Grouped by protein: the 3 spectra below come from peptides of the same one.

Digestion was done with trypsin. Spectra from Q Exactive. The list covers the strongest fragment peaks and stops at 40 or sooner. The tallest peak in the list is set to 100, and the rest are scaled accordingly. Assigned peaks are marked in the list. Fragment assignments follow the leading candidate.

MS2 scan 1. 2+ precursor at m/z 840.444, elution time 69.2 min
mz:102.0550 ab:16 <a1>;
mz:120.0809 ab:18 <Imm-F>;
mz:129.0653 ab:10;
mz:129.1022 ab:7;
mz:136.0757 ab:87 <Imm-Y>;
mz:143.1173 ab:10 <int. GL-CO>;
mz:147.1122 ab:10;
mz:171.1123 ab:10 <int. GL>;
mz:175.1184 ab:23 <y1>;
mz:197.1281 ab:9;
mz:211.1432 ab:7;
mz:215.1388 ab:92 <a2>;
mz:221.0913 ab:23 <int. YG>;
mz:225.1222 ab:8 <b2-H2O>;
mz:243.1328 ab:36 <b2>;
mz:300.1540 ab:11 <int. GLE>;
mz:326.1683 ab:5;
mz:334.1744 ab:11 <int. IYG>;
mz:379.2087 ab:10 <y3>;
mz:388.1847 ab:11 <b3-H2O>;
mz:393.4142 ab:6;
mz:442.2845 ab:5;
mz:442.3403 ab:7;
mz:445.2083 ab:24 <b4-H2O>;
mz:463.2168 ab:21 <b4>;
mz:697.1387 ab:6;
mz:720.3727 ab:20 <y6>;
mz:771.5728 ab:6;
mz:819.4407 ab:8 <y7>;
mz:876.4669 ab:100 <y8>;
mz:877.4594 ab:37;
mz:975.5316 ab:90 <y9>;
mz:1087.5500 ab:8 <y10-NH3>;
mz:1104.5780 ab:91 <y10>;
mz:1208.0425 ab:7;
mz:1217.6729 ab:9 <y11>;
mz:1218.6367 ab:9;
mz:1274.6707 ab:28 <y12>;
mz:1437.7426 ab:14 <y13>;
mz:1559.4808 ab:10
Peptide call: EIYGLEVGVNNLGFR
Match probability: 0.99

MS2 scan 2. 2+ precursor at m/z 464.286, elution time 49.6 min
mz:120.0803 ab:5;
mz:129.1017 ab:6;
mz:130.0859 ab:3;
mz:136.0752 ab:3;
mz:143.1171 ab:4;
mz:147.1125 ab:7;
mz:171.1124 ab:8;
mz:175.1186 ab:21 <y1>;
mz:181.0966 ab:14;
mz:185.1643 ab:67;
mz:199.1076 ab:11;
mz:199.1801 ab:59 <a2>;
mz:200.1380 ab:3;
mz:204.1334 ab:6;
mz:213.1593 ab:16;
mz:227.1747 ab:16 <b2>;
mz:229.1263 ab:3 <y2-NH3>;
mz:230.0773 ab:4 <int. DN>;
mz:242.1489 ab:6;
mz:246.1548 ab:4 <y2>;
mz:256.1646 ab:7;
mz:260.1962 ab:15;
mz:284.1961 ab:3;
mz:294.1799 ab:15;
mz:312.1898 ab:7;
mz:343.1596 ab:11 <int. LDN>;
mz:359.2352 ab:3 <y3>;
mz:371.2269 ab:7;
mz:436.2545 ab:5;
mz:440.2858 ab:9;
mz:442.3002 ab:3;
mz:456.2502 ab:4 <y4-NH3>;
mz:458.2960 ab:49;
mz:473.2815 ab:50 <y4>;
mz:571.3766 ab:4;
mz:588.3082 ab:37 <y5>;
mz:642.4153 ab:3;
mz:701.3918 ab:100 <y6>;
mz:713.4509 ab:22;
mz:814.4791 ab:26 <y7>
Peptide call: ILLDNIAR
Match probability: 0.99

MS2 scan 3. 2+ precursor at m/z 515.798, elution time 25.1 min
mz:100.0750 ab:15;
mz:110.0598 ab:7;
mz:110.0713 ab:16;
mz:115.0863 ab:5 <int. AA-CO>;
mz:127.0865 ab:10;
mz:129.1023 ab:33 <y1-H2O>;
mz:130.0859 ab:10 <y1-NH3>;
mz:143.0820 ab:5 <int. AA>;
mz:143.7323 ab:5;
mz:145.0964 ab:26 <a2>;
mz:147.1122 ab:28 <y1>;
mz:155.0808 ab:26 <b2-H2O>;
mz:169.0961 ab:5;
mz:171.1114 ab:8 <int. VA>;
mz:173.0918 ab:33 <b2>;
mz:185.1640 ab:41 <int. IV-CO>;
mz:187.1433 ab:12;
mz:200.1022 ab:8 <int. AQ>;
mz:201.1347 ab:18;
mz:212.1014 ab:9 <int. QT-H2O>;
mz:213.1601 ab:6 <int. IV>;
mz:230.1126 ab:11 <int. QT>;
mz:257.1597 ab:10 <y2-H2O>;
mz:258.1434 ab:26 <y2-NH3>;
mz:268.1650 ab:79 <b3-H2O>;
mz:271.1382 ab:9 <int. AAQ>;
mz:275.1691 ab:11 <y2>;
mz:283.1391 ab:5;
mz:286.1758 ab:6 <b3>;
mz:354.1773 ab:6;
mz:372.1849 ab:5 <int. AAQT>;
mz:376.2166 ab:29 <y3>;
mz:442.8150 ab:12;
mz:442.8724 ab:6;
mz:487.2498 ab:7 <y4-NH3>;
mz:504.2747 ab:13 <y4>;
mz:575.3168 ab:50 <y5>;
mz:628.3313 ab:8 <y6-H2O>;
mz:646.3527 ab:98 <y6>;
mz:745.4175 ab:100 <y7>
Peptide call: ATIVAAQTQK
Match probability: 0.99

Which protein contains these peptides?
Methyl-accepting chemotaxis protein (HMPREF9195_00042, A0AA87THI4, Treponema medium).

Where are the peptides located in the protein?
ILLDNIAR (80-87), ATIVAAQTQK (151-160), EIYGLEVGVNNLGFR (162-176).

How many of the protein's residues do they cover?
Coverage by residue: 33 of 710 (5%).